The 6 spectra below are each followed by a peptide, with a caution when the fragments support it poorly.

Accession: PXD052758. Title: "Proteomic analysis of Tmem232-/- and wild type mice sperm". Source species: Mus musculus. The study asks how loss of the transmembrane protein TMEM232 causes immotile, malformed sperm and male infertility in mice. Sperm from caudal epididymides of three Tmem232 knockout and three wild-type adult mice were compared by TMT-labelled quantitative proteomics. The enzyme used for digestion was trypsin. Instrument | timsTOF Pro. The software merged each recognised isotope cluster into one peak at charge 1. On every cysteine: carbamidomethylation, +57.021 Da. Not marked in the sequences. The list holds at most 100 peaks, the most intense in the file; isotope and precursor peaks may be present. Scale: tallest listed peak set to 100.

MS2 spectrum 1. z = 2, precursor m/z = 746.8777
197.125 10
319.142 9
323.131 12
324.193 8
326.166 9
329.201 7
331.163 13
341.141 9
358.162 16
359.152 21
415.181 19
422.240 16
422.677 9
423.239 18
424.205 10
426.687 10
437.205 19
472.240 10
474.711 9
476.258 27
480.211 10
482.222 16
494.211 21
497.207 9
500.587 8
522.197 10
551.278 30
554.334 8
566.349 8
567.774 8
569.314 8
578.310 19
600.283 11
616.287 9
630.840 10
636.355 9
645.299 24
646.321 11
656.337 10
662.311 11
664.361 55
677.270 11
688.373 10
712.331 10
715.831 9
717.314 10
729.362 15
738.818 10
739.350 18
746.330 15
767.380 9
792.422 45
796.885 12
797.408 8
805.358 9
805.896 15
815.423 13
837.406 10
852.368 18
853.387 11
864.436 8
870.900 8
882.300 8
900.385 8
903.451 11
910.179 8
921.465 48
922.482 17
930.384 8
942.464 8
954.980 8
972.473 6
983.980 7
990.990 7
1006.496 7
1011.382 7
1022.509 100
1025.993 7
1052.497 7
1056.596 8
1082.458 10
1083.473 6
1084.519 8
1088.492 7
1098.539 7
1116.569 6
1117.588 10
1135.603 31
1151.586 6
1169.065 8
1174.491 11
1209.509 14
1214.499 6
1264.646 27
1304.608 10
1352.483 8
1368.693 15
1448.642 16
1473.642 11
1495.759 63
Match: VEELTEQLEQFK 99%
Modifications: none | Calculated mass: 1491.7457 Da
Interpreted peaks:
y(3) 422.240
y(4) 551.278
y(5) 664.361
y(6) 792.422
y(7) 921.465
y(8) 1022.509
y(9) 1135.603
y(10) 1264.646
b(3) 358.162
b(8) 942.464
y(7)-H2O 903.451
y(9)-H2O 1117.588
TEQ internal 359.152
LTEQ internal 472.240

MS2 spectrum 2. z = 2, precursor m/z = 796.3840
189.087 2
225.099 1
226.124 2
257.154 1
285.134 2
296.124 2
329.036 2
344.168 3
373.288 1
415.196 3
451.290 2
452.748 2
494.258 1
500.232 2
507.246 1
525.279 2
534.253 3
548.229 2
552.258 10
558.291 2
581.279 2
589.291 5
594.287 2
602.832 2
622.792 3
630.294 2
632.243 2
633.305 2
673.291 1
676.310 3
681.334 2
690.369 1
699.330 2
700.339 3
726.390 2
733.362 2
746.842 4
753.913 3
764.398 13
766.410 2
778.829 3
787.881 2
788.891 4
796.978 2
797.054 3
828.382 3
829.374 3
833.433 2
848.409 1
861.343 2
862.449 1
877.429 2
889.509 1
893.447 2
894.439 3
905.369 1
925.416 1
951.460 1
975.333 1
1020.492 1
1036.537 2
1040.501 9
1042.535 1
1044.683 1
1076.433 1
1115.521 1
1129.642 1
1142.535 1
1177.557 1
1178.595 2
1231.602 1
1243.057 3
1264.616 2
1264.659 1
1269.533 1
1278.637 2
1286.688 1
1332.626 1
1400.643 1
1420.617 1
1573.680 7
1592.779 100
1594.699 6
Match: unidentified

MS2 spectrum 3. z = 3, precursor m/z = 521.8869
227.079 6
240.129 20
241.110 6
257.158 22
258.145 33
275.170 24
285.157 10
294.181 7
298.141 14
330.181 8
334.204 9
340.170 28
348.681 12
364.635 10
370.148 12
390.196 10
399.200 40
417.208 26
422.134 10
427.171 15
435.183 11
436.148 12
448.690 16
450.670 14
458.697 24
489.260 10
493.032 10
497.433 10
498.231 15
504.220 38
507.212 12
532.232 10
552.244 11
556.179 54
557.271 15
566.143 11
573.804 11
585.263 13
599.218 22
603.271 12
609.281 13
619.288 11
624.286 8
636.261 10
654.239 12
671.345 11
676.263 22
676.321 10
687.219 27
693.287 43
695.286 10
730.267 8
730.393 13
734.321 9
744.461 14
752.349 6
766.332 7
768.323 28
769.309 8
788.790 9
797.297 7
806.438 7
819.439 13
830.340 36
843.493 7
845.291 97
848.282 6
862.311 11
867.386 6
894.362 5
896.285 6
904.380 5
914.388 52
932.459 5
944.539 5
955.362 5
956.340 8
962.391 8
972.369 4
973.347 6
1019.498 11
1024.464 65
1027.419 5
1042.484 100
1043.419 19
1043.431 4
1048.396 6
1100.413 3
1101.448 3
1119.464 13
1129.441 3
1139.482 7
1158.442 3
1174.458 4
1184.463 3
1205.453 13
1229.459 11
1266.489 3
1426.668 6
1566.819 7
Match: D[Dehydrated]FTVSAMHGDMDQK 40% or DFT[Dehydrated]VSAMHGDMDQK 40% or DFTVS[Dehydrated]AMHGDMDQK 5%
Interpreted peaks, assuming the first:
y(2) 275.170
y(3) 390.196
y(5) 636.261
y(6) 693.287
y(7) 830.340
y(10) 1119.464
b(5) 532.232
b(6) 603.271
b(7) 734.321
b(10) 1043.431
b(11) 1174.458
y(2)-H2O 257.158
y(2)-NH3 258.145
y(4)-NH3 504.220
y(6)-NH3 676.263
y(10)-H2O 1101.448
b(2)-H2O 227.079
b(6)-H2O 585.263

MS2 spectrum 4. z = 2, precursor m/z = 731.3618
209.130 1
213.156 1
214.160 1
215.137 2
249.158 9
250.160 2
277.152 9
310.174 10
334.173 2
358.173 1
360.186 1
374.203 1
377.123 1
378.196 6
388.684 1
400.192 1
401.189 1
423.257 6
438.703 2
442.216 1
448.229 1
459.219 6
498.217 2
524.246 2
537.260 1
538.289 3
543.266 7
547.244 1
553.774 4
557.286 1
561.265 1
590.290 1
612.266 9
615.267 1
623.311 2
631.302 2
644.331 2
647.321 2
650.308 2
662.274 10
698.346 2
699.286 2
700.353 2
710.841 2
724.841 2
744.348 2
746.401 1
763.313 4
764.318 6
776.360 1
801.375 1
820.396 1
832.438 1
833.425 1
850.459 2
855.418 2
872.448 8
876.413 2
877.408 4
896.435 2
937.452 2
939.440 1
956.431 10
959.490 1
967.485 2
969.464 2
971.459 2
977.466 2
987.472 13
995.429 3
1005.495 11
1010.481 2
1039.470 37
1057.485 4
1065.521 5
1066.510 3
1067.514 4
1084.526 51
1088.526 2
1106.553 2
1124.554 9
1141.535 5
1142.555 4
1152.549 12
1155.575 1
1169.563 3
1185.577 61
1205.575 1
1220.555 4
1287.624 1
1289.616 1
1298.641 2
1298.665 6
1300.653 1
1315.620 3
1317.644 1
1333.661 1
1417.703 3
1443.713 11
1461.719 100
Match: YITPDQLADLYK plus a sodium ion in place of a proton (+21.982 Da), site not determined 90%
Interpreted peaks:
y(2) 310.174
y(3) 423.257
y(4) 538.289
y(7) 850.459
y(8) 987.472
y(9) 1084.526
y(10) 1185.577
y(11) 1298.665
b(2) 277.152
b(3) 378.196
b(5) 612.266
b(9) 1039.470
b(10) 1152.549
b(11) 1315.620
y(7)-H2O 832.438
y(7)-NH3 833.425
y(8)-H2O 969.464
y(9)-H2O 1066.510
y(9)-NH3 1067.514
b(3)-H2O 360.186
a(2) 249.158
a(10) 1124.554
a(11) 1287.624
p 1461.719
IT internal 215.137
PD[Cation:Na]QLA internal 547.244
PD[Cation:Na]QLAD internal 662.274
a(2) M+1 250.160

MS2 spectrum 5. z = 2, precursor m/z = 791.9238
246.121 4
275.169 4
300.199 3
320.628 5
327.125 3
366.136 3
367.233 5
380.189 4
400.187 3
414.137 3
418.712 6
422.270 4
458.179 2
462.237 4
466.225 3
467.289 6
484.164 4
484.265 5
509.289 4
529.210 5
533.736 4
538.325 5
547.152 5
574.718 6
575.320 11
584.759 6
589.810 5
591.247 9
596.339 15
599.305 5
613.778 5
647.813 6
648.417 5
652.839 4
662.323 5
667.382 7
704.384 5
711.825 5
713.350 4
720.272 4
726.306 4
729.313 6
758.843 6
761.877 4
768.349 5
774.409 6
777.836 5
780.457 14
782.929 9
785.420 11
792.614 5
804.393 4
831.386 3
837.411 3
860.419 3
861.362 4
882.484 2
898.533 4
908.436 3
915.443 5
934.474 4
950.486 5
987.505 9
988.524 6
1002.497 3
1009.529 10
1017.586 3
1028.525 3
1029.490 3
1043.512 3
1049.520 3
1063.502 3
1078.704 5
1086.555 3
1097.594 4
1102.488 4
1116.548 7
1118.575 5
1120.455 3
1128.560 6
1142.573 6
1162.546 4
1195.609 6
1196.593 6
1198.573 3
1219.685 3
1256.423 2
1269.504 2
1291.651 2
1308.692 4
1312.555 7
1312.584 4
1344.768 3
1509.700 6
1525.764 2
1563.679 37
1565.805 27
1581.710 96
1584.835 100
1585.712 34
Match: unknown

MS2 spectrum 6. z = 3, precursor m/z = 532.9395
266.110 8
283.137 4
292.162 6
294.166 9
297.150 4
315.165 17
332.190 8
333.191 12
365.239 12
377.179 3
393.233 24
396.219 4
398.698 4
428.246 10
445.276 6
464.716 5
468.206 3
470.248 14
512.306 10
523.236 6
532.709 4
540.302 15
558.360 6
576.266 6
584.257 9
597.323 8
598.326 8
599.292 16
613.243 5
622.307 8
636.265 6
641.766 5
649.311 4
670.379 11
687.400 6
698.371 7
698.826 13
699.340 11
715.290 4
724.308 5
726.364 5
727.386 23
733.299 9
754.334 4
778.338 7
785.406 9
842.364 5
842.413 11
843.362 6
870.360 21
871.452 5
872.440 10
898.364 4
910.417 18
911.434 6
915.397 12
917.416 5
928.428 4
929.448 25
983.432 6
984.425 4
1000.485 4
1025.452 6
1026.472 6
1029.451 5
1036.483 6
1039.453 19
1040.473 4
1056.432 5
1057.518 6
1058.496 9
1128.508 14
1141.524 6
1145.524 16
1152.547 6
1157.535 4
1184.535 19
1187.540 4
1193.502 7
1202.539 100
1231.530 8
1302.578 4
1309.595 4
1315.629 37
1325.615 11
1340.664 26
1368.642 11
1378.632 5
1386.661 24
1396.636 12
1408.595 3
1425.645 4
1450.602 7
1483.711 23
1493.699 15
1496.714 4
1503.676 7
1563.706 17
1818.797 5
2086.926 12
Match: RHVFGES[Dehydrated]DELIGQK 45% or RHVFGESD[Dehydrated]ELIGQK 25% or RHVFGESDE[Dehydrated]LIGQK 20%
Interpreted peaks, assuming the first:
y(3) 332.190
y(4) 445.276
y(5) 558.360
y(6) 687.400
y(8) 871.452
y(9) 1000.485
y(10) 1057.518
b(2) 294.166
b(3) 393.233
b(4) 540.302
b(5) 597.323
b(6) 726.364
b(8) 910.417
b(9) 1039.453
b(10) 1152.547
y(3)-NH3 315.165
y(4)-NH3 428.246
y(6)-NH3 670.379
y(7)-NH3 785.406
y(10)-NH3 1040.473
y(11)-NH3 1187.540
a(3) 365.239
a(4) 512.306
a(6) 698.371